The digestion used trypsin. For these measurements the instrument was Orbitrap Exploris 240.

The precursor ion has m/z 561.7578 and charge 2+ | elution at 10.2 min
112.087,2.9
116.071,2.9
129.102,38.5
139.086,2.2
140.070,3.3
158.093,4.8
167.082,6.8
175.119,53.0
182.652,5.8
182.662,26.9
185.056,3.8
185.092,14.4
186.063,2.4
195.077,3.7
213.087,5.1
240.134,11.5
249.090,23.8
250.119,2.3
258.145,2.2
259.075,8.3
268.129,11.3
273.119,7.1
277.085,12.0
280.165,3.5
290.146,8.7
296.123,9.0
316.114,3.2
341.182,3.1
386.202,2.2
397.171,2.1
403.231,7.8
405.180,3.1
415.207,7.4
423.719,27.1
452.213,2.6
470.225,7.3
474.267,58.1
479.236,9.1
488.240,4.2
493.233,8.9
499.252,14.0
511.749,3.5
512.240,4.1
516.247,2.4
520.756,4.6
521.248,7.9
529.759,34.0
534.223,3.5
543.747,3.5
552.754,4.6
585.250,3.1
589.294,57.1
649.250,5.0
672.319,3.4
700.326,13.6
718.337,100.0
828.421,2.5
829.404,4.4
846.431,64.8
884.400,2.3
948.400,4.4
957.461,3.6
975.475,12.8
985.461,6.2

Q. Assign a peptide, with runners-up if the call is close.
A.
1. M(ox)EKEN(deam)ALDR (0.99)

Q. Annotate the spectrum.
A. immonium R-NH3 = 112.087; y1-NH3 = 158.093; y1 = 175.119; b2-CH4SO = 213.087; int EK-H2O = 240.134; a2 = 249.090; int EK = 258.145; b2-H2O = 259.075; y2-NH3 = 273.119; b2 = 277.085; y2 = 290.146; int EN(deam)A = 316.114; b3-CH4SO = 341.182; y3-NH3 = 386.202; y3 = 403.231; b3 = 405.180; y7-NH3++ = 415.207; y7++ = 423.719; b4-CH4SO = 470.225; y4 = 474.267; y8-H2O++ = 479.236; y8++ = 488.240; p-CH4SO++ = 529.759; b4 = 534.223; p-H2O++ = 552.754; b5-CH4SO = 585.250; y5 = 589.294; b5 = 649.250; y6-H2O = 700.326; y6 = 718.337; y7-H2O = 828.421; y7-NH3 = 829.404; y7 = 846.431; b8-CH4SO = 884.400; b8 = 948.400; y8-H2O = 957.461; y8 = 975.475

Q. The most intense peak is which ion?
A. The peak at m/z 718.337 is y6: the last 6 residues (ENALDR), charge 1+.

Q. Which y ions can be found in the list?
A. y1, y2, y3, y4, y5, y6, y7 and y8.

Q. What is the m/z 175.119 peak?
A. m/z 175.119 is y1: the last residue (R), charge 1+.